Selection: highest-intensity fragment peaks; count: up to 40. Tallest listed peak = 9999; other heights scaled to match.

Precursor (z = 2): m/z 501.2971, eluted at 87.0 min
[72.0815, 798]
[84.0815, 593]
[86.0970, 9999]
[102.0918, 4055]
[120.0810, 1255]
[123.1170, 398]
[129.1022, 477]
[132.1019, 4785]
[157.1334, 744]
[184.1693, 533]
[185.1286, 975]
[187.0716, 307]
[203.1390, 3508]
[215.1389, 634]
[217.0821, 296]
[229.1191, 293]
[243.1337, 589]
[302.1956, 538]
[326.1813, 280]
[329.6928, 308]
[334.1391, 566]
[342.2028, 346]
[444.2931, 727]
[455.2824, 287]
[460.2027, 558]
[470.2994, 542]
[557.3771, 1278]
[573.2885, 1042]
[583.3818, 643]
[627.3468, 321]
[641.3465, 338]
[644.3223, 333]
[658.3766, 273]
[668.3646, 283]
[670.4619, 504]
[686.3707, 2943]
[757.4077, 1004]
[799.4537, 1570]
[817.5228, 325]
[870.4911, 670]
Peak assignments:
| m/z | ion |
|---|---|
| 132.1019 | y1 +L |
| 203.1390 | y2 +A |
| 217.0821 | b2 +SE |
| 460.2027 | b4 +KD |
| 573.2885 | b5 +L |
| 686.3707 | b6 +I |
| 799.4537 | b7 +L |
| 870.4911 | b8 +A |
| 185.1286 | y2-18 |
| 668.3646 | b6-18 |
| 658.3766 | a6 |
| 229.1191 | int(DL) |
| 342.2028 | int(DLI) |
| 455.2824 | int(DLIL) |
| 470.2994 | int(KDLI) |
| 84.0815 | imm(K-17) |
| 86.0970 | imm(L/I) |
Putative peptide: SEKDLILAL 95%
Mods: none
Molecular formula: C45H80N10O15
Calculated mass: 1000.5805 Da
Precursor error: -0.8 ppm
Explained intensity: 63%
Taxon: Homo sapiens
Precursor neutral mass: 1000.580 Da

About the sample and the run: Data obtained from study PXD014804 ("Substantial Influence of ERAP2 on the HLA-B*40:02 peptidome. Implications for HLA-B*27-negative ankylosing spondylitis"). Organism of origin: Homo sapiens. Conditions of this sample: strain: HMy2.C1R transfected with HLA-B*40:02; material: B lymphoblastoid cells; extract: HLA class I-bound peptides (W6/32 immunoaffinity, acid elution). Which protease was used? None; the peptides were measured undigested. Precursors were fragmented using HCD; instrument: Q Exactive.